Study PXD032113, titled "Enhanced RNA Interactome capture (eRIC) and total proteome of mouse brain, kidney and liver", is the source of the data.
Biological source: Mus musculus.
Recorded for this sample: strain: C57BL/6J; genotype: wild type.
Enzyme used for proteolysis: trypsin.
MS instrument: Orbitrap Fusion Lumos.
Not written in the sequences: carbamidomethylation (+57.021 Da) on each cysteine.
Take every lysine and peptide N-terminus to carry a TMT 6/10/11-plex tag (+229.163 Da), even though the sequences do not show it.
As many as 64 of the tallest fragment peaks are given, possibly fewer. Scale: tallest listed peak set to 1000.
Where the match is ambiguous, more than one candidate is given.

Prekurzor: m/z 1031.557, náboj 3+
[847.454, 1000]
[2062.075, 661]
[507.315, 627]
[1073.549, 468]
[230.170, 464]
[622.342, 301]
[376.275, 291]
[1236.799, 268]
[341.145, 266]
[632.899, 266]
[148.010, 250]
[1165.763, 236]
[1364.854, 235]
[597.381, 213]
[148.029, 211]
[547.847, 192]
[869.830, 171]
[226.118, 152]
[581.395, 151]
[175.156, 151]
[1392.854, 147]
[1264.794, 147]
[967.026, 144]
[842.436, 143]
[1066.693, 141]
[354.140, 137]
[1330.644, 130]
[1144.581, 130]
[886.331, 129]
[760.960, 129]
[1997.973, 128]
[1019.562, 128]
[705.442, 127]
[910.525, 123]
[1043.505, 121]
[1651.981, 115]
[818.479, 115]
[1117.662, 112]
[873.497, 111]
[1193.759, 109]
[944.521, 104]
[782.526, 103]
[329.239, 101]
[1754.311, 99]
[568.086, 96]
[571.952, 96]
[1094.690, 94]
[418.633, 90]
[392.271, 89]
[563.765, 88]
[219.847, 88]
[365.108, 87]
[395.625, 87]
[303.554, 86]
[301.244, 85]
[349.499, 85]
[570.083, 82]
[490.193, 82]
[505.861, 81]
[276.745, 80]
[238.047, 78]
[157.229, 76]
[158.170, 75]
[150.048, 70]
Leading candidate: VLRPQVTAVAQQNQGEAPEPQDMK
Chance of being right: 0.99
Could also be: none in contention
Calculated monoisotopic mass: 3091.6490 Da
Bond coverage: 14 of 23
Protein: Cytoplasmic dynein 1 heavy chain 1 (Dync1h1, Q9JHU4)
Observed mass: 3091.649 Da
Fragment ions:
226.118	internal PQ
230.170	tag ion
301.244	a1
329.239	b1
341.145	internal PQD
376.275	y1
507.315	y2
547.847	b8++
581.395	b3-NH3
597.381	b9++
622.342	y3
632.899	b10++
760.960	b12++
847.454	y5
873.497	b14-NH3++
910.525	b15++
1066.693	a8
1073.549	y7
1094.690	b8
1144.581	y8
1165.763	a9
1193.759	b9
1236.799	a10
1264.794	b10
1330.644	y10
1364.854	a11
1392.854	b11